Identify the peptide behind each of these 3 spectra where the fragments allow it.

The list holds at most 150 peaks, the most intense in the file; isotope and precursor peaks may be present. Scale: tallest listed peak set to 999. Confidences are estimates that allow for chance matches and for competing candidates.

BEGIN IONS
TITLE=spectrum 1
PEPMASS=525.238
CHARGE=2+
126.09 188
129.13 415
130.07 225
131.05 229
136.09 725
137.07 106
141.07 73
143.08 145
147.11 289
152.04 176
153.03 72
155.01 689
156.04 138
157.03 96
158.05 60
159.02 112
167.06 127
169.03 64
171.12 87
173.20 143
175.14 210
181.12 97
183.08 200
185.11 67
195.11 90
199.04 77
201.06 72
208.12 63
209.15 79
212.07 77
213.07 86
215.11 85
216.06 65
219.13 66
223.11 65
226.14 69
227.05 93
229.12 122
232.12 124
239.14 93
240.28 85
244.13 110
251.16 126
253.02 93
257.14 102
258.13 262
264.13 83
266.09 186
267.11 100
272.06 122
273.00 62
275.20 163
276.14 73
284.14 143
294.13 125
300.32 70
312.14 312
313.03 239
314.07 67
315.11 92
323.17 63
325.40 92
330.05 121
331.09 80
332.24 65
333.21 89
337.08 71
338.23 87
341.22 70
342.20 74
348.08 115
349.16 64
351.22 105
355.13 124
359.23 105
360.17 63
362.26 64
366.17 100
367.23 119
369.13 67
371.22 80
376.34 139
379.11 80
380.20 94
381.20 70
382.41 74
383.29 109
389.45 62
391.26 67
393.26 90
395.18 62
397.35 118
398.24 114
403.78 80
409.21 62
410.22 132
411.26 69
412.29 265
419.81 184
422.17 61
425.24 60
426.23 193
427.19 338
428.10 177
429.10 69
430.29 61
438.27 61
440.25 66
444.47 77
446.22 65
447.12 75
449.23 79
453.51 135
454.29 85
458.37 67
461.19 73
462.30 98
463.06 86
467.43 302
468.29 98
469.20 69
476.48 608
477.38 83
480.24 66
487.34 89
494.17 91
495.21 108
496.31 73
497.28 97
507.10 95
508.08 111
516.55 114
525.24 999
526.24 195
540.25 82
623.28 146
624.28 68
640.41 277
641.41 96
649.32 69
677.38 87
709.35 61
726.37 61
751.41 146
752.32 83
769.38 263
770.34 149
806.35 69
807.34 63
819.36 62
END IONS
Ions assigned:
mz,ion
147.11,y1
275.20,y2
412.29,y3
640.41,y5
769.38,y6
410.22,b3
129.13,y1-H2O
257.14,y2-H2O
312.14,b3-H3PO4
427.19,b4-H3PO4
540.25,b5-H3PO4
677.38,b6-H3PO4
476.48,prec-H3PO4++
641.41,y5 M+1
770.34,y6 M+1
Likeliest peptide: S(+79.97)LEDLHQK
How sure: high

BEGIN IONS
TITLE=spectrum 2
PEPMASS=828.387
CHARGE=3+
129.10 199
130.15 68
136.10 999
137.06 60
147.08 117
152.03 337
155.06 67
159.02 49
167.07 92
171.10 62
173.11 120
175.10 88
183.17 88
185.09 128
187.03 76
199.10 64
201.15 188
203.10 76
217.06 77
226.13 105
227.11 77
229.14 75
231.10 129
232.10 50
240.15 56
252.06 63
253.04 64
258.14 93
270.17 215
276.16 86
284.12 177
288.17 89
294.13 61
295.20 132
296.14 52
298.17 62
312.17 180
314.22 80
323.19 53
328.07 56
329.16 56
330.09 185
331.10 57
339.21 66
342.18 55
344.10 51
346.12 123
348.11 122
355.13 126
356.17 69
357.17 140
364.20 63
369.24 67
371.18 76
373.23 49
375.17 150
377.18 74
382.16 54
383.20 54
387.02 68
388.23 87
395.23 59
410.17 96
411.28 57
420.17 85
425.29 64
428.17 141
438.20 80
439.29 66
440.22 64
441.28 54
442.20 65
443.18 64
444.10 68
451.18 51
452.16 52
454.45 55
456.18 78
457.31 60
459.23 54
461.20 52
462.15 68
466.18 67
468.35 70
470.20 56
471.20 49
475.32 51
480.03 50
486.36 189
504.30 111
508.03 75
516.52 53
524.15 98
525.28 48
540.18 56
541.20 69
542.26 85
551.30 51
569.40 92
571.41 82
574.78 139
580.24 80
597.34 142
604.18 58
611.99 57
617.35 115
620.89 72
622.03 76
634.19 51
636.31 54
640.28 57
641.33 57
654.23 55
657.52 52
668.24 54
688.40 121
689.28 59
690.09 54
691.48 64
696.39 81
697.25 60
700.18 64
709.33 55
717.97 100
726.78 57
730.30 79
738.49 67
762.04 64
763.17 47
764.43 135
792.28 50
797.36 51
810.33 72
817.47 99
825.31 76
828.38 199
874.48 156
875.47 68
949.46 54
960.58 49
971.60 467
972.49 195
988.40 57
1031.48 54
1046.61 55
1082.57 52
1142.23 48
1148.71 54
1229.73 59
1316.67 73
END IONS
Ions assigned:
mz,ion
147.08,y1
276.16,y2
375.17,y3
504.30,y4
617.35,y5
817.47,y7
874.48,y8
971.60,y9
1229.73,y11
1316.67,y12
201.15,b2
288.17,b3
129.10,y1-H2O
258.14,y2-H2O
357.17,y3-H2O
183.17,b2-H2O
270.17,b3-H2O
569.40,b6-H2O
173.11,a2
486.36,y9++ or y4-H2O
688.40,y6 or b7
875.47,y8 M+1
972.49,y9 M+1
Likeliest peptide: ISSLSVTSS(+79.97)PQSEEPGEALEVEK
How sure: low
Alternative assignments: ISSLS(+79.97)VTSSPQSEEPGEALEVEK [very low]; ISSLSVTS(+79.97)SPQSEEPGEALEVEK [very low]; ISSLSVT(+79.97)SSPQSEEPGEALEVEK [very low]

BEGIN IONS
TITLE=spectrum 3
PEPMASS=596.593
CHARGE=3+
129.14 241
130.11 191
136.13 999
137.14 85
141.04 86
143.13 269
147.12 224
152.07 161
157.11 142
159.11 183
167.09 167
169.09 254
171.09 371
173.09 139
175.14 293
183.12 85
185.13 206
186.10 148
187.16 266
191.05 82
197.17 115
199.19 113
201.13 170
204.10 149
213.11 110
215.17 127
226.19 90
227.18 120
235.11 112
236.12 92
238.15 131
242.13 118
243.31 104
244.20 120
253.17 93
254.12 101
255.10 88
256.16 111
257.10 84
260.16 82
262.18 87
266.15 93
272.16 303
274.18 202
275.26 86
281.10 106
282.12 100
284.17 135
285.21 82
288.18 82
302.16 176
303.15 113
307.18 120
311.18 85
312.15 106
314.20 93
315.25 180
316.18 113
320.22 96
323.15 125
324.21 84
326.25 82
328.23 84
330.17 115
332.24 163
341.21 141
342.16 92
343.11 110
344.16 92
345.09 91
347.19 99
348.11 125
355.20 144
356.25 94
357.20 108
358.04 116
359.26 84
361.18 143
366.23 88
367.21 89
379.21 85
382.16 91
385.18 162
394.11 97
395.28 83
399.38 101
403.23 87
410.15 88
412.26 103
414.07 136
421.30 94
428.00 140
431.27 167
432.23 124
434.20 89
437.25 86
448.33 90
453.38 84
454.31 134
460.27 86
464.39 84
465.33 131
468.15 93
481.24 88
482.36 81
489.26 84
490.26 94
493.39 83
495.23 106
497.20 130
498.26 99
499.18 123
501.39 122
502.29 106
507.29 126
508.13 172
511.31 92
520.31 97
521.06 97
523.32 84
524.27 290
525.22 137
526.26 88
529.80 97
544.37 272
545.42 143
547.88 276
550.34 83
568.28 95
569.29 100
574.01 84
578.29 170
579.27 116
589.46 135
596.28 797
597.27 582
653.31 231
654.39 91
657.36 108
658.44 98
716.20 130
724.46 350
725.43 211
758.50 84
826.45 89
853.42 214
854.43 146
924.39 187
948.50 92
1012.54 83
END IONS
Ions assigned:
mz,ion
175.14,y1
361.18,y2
524.27,y3
653.31,y4
724.46,y5
853.42,y6
924.39,y7
171.09,b2
242.13,b3
568.28,b12++
495.23,b6-H2O
143.13,a2
136.13,immonium Y
159.11,immonium W
525.22,y3 M+1
654.39,y4 M+1
854.43,y6 M+1
Likeliest peptide: VAAPSSS(+79.97)PSAEAEYWR
How sure: low
Alternative assignments: VAAPSSSPS(+79.97)AEAEYWR [low]; VAAPS(+79.97)SSPSAEAEYWR [very low]; VAAPSS(+79.97)SPSAEAEYWR [very low]

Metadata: The sample under study is from Mus musculus. Which instrument? Orbitrap Fusion Lumos. Low-resolution MS/MS; allow 0.5 m/z on fragment masses.